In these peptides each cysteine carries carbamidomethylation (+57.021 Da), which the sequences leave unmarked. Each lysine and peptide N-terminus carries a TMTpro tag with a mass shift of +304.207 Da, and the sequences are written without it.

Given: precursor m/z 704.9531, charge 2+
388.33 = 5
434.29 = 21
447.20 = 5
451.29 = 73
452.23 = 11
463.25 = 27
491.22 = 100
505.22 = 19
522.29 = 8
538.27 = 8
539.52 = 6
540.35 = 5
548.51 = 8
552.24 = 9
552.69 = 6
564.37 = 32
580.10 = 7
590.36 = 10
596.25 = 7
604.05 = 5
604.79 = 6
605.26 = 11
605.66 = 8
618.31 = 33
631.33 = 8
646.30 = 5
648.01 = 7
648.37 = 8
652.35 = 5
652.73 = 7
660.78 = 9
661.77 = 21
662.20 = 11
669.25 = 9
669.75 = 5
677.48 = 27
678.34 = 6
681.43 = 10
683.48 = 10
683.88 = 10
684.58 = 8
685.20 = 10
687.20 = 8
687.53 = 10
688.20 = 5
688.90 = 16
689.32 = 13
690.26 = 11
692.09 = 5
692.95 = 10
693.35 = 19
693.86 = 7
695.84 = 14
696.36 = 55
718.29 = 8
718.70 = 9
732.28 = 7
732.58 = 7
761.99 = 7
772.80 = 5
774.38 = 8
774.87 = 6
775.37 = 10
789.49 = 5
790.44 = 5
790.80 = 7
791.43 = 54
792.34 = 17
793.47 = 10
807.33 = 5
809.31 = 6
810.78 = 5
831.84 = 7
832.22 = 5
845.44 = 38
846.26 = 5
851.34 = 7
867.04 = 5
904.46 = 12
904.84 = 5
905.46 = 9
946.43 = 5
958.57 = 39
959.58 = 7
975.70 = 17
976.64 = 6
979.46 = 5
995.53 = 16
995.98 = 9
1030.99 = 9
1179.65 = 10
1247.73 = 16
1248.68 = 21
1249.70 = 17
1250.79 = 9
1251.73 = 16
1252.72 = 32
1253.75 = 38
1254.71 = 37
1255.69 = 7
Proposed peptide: EAINLLK, fair, 65%; or EALNILK, speculative, 25%
Leucine and isoleucine cannot be told apart here.
Fragment assignments for the first candidate:
  451.29 y1
  696.36 p-H2O^2+
  791.43 y4
  958.57 b6
  845.44 b5
  618.31 b3
  564.37 y2
  677.48 y3
  434.29 b1 or y1-NH3
  505.22 b2
  792.34 y4 isotope
  975.70 y6
  904.46 y5
  452.23 y1 isotope
  590.36 a3
  959.58 b6 isotope
  678.34 y3 isotope
  976.64 y6 isotope
  846.26 b5 isotope

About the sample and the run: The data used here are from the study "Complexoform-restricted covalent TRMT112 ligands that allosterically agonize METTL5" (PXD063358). The specimen is from Homo sapiens. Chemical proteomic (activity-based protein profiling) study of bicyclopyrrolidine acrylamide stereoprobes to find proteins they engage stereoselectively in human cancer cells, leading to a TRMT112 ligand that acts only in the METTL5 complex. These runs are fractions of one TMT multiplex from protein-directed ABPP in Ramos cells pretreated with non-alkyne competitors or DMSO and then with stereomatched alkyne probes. The sample: strain: Ramos; material: cells; extract: streptavidin enrichment of probe-labelled proteins (protein-directed ABPP); method: TMT multiplex, MS3, Orbitrap; multiplexed conditions: DMSO or competitors FWG-1A, FWG-1B, FWG-2A, FWG-2B (50 µM, 3 h) followed by alkyne probes FWG-3A, FWG-3B, FWG-4A, FWG-4B (10 µM, 1 h); fraction: 08. The proteins had been digested by trypsin. Spectra were acquired by CID fragmentation. Fragments were measured at unit resolution, so match them within 0.5 m/z.